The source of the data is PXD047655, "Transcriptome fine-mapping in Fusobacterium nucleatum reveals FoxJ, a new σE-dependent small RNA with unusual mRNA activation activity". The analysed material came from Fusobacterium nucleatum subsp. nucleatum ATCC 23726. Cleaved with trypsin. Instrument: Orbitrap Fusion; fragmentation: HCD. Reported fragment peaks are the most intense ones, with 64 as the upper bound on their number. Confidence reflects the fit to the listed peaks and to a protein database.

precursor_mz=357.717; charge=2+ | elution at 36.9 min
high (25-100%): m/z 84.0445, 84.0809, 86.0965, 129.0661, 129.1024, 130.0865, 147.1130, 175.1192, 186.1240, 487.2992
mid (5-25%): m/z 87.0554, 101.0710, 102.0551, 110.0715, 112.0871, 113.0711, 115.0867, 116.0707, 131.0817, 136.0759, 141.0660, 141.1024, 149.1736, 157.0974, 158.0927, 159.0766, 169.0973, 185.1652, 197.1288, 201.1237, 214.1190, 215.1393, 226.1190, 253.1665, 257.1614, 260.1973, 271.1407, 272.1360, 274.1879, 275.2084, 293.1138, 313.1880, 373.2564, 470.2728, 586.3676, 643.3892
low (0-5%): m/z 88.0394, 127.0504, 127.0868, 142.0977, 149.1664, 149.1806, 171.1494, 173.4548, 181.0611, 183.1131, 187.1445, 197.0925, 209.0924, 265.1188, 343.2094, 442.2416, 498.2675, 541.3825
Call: AGVNVVR 99%
PTMs: none
Theoretical neutral mass: 713.4184 Da
Bond coverage: 6 of 6
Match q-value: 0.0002
Protein's organism: Fusobacterium nucleatum
Observed mass: 713.419 Da
Order not fixed by the main ion series: none
Ion assignments:
imm(N): 87.0554
a2: 101.0710
imm(R-NH3): 112.0871
b2: 129.0661
y1-NH3: 158.0927
y1: 175.1192
y2-NH3: 257.1614
internal GVN: 271.1407
y2: 274.1879
internal VNV: 313.1880
y3: 373.2564
y4-NH3: 470.2728
y4: 487.2992
y5: 586.3676
y6: 643.3892